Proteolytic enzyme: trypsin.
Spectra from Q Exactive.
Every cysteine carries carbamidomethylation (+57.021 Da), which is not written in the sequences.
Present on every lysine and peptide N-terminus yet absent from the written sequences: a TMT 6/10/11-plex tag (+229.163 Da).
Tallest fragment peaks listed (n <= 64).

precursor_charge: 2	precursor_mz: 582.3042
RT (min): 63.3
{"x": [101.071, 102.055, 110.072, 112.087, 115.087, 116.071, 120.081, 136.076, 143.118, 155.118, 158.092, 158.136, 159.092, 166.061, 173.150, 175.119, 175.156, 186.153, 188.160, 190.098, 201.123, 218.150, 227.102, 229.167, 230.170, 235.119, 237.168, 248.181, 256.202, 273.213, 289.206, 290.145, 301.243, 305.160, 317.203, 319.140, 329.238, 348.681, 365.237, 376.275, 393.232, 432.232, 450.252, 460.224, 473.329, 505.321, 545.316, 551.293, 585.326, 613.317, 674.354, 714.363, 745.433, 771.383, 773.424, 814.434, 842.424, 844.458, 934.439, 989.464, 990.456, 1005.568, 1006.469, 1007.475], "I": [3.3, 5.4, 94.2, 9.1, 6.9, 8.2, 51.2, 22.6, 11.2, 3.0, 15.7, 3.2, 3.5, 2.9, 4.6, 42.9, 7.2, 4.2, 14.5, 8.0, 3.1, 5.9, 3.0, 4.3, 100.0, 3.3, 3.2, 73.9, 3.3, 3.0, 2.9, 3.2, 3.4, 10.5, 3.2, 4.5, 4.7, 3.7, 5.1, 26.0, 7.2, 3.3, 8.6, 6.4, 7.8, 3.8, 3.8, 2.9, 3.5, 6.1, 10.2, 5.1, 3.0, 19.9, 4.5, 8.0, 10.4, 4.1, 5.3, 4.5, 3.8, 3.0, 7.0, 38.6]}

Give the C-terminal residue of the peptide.
Residue: arginine (R).

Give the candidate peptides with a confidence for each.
{"YGYTGAFR": "firm"}

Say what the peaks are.
* 175.12 = y1
* 551.29 = y5
* 393.23 = b1
* 450.25 = b2
* 613.32 = b3
* 714.36 = b4
* 771.38 = b5
* 842.42 = b6
* 158.09 = y1-NH3
* 305.16 = y2-NH3
* 432.23 = y4-H2O
* 348.68 = y6-H2O²⁺
* 365.24 = a1
* 585.33 = a3
* 112.09 = immonium R-NH3
* 120.08 = immonium F
* 136.08 = immonium Y
* 230.17 = tag ion

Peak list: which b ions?
b1, b2, b3, b4, b5 and b6.

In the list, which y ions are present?
y1 and y5.

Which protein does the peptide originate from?
Lactotransferrin (LTF, P24627), residues 543 to 550; the same sequence is also encoded elsewhere (other genes: 5).

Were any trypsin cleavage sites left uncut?
It has none.